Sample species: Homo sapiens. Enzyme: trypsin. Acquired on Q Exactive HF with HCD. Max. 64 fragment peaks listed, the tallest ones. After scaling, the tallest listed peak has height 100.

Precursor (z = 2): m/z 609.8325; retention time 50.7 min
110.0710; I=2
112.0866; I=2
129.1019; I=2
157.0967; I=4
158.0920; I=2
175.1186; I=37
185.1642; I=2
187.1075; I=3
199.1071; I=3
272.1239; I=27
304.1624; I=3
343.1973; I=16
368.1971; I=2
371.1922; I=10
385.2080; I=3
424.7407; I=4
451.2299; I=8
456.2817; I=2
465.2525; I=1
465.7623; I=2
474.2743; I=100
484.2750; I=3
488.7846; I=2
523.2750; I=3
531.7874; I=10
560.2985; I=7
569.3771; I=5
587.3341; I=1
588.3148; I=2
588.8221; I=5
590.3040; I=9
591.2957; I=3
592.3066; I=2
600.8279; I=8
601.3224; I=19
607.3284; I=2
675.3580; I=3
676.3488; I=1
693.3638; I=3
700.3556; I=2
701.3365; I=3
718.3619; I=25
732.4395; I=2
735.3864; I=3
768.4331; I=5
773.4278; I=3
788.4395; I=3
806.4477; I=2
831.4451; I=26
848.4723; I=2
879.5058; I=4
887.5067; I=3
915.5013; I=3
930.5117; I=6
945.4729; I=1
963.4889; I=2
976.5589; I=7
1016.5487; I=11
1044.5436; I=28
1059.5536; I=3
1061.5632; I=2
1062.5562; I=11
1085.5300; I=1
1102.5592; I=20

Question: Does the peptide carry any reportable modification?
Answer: The answer is no.

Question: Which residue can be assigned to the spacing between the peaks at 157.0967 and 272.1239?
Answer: The residue mass of aspartate (D) is 115.0269, which matches the gap of 115.0272.

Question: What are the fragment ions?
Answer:
175.1186,y1
304.1624,y2
451.2299,y3
607.3284,y4
735.3864,y5
368.1971,y5++
848.4723,y6
424.7407,y6++
474.2743,y7++
1062.5562,y8
531.7874,y8++
560.2985,y9++
157.0967,b2
272.1239,b3
371.1922,b4
484.2750,b5
768.4331,b7
915.5013,b8
1044.5436,b9
158.0920,y1-NH3
590.3040,y4-NH3
718.3619,y5-NH3
831.4451,y6-NH3
930.5117,y7-NH3
465.7623,y7-NH3++
523.2750,y8-NH3++
1102.5592,y9-NH3
129.1019,a2
343.1973,a4
456.2817,a5
887.5067,a8
1016.5487,a9
600.8279,p-H2O++
601.3224,p-NH3++
385.2080,internal GDVI
112.0866,imm(R-NH3)

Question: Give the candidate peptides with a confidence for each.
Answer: VGDVIQRFER, probability 99%

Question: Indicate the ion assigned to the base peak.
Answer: m/z 474.2743 is due to y7++, that is, the last 7 residues (VIQRFER), charge 2+.

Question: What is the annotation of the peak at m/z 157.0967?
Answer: m/z 157.0967 is b2: the first 2 residues (VG), charge 1+.

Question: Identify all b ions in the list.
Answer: b2, b3, b4, b5, b7, b8 and b9.